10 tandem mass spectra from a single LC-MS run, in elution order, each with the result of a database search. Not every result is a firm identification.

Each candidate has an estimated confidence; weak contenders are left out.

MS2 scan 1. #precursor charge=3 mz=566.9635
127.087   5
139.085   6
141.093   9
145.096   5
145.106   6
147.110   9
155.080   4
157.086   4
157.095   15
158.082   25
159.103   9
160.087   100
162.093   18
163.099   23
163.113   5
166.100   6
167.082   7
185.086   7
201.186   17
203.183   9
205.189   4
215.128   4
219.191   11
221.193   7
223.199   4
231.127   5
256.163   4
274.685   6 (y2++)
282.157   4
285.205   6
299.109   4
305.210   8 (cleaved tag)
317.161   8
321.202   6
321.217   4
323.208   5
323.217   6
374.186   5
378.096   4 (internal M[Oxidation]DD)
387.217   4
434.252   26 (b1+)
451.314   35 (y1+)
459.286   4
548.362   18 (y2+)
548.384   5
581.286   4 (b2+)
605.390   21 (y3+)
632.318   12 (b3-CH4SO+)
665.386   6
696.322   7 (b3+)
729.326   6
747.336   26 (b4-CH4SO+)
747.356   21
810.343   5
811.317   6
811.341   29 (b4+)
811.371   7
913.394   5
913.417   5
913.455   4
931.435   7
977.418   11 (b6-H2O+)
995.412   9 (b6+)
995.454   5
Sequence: [iTRAQ8plex]-EM[Oxidation]DDPSVGPK[iTRAQ8plex]
Estimated confidence: 0.99

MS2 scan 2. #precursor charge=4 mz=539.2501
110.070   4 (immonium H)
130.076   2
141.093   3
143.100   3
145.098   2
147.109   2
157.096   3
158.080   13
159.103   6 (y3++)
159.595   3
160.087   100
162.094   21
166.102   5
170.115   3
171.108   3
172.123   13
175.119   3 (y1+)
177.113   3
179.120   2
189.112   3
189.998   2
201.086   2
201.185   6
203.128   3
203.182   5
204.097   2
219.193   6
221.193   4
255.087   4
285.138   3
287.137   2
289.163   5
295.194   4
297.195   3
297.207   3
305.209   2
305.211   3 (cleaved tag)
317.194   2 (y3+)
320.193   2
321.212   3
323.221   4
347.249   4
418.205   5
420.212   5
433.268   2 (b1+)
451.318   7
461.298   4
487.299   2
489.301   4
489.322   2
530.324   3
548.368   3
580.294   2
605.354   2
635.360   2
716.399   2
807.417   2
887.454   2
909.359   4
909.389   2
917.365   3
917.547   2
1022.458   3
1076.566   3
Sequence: [iTRAQ8plex]-QYHEQEETPEMMAAR
Estimated confidence: 0.60

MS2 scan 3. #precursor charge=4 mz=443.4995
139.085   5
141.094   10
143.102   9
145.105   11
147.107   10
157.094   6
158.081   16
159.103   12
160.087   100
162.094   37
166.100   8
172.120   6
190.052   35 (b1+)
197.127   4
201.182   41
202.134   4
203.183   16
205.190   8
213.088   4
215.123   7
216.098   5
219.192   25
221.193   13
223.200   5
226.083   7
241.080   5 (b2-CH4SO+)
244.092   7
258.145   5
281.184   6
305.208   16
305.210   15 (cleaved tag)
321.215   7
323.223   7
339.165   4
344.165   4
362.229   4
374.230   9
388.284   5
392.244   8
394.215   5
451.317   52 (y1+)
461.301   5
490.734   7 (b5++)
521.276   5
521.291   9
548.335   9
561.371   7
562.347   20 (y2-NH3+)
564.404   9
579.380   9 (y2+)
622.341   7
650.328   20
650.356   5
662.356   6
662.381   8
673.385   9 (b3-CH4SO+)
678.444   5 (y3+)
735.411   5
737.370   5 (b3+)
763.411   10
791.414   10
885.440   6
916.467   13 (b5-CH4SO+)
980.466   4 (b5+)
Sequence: [Acetyl]-M[Oxidation]DK[iTRAQ8plex]NELVQK[iTRAQ8plex]
Estimated confidence: 0.99

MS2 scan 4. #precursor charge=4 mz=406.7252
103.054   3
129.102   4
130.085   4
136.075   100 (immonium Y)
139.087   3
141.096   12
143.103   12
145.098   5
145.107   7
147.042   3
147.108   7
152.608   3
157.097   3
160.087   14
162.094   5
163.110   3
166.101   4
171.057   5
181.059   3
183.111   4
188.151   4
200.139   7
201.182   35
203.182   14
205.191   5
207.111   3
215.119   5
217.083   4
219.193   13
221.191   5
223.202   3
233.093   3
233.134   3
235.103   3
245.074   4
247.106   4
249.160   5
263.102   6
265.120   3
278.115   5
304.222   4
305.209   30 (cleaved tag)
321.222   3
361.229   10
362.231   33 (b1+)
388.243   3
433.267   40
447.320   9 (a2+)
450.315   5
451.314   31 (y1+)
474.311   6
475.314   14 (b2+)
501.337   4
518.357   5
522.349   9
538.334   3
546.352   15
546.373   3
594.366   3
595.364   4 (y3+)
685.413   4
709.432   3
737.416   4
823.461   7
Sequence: [iTRAQ8plex]-GLFDEYGSK[iTRAQ8plex]
Estimated confidence: 0.98

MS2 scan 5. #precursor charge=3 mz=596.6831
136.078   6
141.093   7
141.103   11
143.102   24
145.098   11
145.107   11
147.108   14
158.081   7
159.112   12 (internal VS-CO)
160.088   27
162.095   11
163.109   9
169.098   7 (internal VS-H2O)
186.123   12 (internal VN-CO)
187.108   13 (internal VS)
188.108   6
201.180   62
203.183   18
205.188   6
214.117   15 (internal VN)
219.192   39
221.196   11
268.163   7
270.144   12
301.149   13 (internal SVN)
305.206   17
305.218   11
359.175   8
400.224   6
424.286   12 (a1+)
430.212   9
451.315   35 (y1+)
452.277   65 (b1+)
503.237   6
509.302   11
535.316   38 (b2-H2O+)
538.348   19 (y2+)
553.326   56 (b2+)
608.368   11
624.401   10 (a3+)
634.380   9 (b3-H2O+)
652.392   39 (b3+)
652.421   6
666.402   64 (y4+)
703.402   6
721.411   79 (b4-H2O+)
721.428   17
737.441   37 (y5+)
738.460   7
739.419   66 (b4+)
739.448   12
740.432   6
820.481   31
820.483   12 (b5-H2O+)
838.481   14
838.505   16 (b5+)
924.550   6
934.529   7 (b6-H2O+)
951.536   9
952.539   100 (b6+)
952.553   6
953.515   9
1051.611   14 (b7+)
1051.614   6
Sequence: [iTRAQ8plex]-FTVSVNVAAGSK[iTRAQ8plex]
Estimated confidence: 0.99

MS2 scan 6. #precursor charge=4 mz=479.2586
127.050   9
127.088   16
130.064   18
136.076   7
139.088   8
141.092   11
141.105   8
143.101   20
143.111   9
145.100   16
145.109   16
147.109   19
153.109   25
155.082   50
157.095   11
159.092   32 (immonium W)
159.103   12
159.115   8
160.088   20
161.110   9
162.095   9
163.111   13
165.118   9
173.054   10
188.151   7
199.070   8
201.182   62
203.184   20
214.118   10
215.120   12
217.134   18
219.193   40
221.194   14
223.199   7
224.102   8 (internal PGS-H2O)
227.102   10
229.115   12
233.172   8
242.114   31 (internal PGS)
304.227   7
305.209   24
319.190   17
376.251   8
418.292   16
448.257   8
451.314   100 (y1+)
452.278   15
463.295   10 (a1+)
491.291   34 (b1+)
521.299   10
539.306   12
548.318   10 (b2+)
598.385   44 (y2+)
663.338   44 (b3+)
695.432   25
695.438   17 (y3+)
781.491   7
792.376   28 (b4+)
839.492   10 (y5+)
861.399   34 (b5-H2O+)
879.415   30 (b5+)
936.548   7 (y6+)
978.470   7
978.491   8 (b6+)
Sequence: [iTRAQ8plex]-WGDESVPGSPFK[iTRAQ8plex]
Estimated confidence: 0.99

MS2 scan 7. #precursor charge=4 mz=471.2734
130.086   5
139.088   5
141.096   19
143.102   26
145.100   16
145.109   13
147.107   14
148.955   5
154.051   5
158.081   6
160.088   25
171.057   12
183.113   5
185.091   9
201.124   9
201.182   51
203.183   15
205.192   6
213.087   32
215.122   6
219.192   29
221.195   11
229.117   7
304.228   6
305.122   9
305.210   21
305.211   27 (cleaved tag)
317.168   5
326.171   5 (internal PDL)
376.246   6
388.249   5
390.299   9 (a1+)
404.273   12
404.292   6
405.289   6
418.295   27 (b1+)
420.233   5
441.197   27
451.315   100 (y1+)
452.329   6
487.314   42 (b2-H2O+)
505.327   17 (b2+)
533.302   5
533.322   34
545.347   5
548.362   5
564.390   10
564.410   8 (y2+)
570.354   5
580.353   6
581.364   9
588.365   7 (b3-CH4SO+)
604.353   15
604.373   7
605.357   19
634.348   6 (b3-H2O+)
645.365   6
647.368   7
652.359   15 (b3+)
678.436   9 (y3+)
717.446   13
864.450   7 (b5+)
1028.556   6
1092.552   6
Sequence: [iTRAQ8plex]-ISM[Oxidation]PDLNLNLK[iTRAQ8plex]
Estimated confidence: 0.99

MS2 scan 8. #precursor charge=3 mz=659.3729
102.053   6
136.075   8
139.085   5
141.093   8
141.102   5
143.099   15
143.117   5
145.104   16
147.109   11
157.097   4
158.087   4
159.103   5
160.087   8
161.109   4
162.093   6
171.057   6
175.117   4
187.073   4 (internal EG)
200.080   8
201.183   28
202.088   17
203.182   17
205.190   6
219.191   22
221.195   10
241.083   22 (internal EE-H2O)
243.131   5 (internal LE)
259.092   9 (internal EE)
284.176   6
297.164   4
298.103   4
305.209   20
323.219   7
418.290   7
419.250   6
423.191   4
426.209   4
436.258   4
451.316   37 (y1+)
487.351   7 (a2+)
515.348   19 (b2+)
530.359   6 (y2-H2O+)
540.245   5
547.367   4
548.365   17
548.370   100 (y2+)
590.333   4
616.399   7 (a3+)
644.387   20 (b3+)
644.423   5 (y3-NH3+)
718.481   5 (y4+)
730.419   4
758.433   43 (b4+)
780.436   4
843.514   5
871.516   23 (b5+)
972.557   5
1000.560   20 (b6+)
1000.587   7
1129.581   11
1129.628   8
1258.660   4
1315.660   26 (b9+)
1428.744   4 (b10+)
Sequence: [iTRAQ8plex]-PLENLEEEGLPK[iTRAQ8plex]
Estimated confidence: 0.99

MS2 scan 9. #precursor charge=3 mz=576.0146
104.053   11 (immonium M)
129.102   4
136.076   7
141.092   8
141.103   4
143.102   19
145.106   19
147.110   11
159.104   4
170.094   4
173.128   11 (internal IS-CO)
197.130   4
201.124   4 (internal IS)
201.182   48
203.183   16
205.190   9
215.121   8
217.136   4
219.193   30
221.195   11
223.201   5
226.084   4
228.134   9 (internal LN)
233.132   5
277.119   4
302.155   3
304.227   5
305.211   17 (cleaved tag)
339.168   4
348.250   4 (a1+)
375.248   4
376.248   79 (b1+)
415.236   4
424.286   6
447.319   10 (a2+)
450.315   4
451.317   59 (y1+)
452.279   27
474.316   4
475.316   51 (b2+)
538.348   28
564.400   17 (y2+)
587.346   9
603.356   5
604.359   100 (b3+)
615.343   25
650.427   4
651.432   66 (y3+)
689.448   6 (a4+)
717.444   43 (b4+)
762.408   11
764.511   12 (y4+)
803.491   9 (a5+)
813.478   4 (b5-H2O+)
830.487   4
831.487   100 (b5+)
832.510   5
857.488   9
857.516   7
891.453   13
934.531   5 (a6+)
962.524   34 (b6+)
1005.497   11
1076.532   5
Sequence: [iTRAQ8plex]-AVELNMISLK[iTRAQ8plex]
Estimated confidence: 0.99

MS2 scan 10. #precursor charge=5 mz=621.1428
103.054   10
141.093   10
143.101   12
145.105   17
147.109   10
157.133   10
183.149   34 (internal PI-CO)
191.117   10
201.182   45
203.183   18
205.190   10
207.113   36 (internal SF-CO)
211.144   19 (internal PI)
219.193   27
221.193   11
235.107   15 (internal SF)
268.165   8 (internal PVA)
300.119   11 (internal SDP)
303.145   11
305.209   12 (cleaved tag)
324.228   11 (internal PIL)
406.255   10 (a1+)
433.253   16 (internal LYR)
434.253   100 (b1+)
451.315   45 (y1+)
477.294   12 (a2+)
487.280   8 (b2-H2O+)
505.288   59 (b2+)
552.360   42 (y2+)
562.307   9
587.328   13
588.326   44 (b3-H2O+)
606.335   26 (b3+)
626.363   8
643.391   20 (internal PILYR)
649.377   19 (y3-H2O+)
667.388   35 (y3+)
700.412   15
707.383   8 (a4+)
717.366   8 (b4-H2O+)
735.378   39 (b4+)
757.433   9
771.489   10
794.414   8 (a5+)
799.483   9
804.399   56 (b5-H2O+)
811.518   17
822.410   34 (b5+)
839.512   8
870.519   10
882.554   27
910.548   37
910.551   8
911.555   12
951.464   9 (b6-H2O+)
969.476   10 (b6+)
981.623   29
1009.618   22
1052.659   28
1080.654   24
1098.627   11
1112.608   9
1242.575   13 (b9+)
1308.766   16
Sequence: [iTRAQ8plex]-EATESFASDPILYRPVAVALDTK[iTRAQ8plex]
Estimated confidence: 0.90

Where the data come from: Material from Mus musculus was analysed. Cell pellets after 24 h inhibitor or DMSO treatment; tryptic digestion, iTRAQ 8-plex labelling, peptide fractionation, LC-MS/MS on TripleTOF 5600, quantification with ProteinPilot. The sample: material: cultured fibroblast cells; time: 24 h treatment; medium: DMEM with 10% fetal bovine serum; mixed in run: normal NIH-3T3 and Ras-transformed NIH-3T3 cells treated with vehicle (DMSO), geldanamycin, PU-H71 or pochoxime A. The sample was digested using trypsin. Instrument = TripleTOF 5600.